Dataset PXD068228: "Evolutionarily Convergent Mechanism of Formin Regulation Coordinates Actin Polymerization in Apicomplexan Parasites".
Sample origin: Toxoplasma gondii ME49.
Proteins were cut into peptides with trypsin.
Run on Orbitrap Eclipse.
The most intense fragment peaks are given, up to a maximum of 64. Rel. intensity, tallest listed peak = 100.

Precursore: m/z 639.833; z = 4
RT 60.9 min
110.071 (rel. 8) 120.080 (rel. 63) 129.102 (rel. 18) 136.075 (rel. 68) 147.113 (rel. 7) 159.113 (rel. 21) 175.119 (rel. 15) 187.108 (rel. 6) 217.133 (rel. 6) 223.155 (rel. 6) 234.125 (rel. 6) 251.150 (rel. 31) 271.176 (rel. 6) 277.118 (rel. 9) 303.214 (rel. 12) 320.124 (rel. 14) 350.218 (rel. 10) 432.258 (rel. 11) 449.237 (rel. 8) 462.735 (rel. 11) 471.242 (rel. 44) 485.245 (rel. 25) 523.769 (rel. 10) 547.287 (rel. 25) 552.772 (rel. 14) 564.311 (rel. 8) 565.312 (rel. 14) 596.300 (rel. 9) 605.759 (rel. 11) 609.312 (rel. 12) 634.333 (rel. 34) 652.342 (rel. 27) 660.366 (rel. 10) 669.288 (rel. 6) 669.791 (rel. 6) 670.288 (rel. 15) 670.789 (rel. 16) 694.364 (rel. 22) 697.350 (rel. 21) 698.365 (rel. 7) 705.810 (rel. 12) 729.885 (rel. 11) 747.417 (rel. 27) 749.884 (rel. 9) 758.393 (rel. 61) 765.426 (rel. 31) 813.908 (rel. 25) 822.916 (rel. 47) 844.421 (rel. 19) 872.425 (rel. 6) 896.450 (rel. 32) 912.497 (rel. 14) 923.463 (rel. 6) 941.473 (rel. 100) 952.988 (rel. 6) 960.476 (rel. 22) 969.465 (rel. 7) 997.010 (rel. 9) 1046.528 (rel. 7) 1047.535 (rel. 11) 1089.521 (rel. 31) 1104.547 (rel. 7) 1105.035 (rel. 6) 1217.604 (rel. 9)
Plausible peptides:
  LHVGSASLFEGAGLKEGNELDEKR - 99%
Theoretical neutral mass: 2555.2980 Da; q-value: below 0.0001; Protein match: RING-type E3 ubiquitin transferase (TGME49_261450, S8GLX9)
Matched peaks: 120.080 imm. F; 758.393 y14^2+; 822.916 y15^2+; 634.333 b7-H2O; 896.450 y16^2+; 765.426 b8; 1089.521 y9; 251.150 b2; 747.417 b8-H2O; 652.342 b7; 813.908 y15-H2O^2+; 547.287 y4; 694.364 y12^2+; 960.476 y8; 175.119 y1; 565.312 b6; 912.497 b9; 609.312 y10^2+; 303.214 y2; 729.885 y13^2+; 432.258 y3; 350.218 b3; 660.366 y5; 749.884 y14-NH3^2+; 1217.604 y10; 997.010 b20-NH3^2+; 277.118 internal-FE; 110.071 imm. H; 223.155 a2; 952.988 y17^2+